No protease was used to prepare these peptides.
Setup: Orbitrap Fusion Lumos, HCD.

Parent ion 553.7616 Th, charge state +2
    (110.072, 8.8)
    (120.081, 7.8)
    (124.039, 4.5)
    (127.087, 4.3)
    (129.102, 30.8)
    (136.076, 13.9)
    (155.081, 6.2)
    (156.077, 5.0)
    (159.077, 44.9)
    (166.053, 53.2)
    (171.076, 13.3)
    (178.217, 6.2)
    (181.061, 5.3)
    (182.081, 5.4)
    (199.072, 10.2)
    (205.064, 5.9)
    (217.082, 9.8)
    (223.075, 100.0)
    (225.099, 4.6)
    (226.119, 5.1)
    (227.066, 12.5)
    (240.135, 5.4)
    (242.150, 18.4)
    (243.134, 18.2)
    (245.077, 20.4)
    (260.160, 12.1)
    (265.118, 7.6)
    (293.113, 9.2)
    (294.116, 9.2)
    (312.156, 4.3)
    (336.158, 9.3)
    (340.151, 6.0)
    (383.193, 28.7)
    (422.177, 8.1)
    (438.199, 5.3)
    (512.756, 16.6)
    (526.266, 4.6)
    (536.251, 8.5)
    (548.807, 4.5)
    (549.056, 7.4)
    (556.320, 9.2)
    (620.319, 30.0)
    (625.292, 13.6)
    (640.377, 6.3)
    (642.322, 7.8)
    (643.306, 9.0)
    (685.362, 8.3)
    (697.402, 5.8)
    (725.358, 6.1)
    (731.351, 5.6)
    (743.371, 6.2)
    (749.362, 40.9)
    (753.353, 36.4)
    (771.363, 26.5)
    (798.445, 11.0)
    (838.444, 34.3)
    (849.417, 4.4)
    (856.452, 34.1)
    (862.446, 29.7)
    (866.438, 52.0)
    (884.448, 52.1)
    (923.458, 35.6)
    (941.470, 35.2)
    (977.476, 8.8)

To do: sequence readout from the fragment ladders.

The precursor, m/z 553.7616 with charge state 2+, has neutral mass 1105.509 Da.

We read the y series from the C-terminus, starting from water plus a proton (19.018):
y1 166.053: +147.035 = M(+15.99)
y2 223.075: +57.022 = G
y3 336.158: +113.083 = L/I
y5 620.319: +284.161 = possibly Q + R
y6 749.362: +129.043 = E
y7 862.446: +113.084 = L/I
y8 977.476: +115.030 = D
Spacing between the final y ion and MH+: 129.04 = E

Starting from a proton (1.007), the b series reads from the N-terminus:
b2 245.077: +244.070 = possibly D + E, or M(+15.99) + P
b ion 643.306: +398.229 = an unread stretch
b ion 771.363: +128.057 = Q
b ion 884.448: +113.085 = L/I
b ion 941.470: +57.022 = G
From: last b ion; to: whole peptide (MH+ - H2O); difference: 147.04 = M(+15.99)

b 643.306 plus y 620.319 differs from the neutral mass plus two protons by 156.10 = R

So the match is EDLERQIGM[Oxidation], and its mass works out to 1105.507 Da. Note that the steps do not separate L from I.

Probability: 0.99
Peak labels: 223.075 y2, 166.053 y1, 884.448 b7, 866.438 b7-H2O, 159.077 y2-CH4SO, 749.362 y6, 753.353 b6-H2O, 923.458 b8-H2O, 941.470 b8, 856.452 a7, 620.319 y5, 862.446 y7, 771.363 b6, 245.077 b2, 242.150 int(QI), 243.134 int(LE), 625.292 b5-H2O, 227.066 b2-H2O, 798.445 y7-CH4SO, 217.082 a2, 336.158 y3, 556.320 y5-CH4SO, 643.306 b5, 977.476 y8, 685.362 y6-CH4SO, 743.371 a6, 340.151 b3-H2O, 205.064 y2-H2O, 731.351 y6-H2O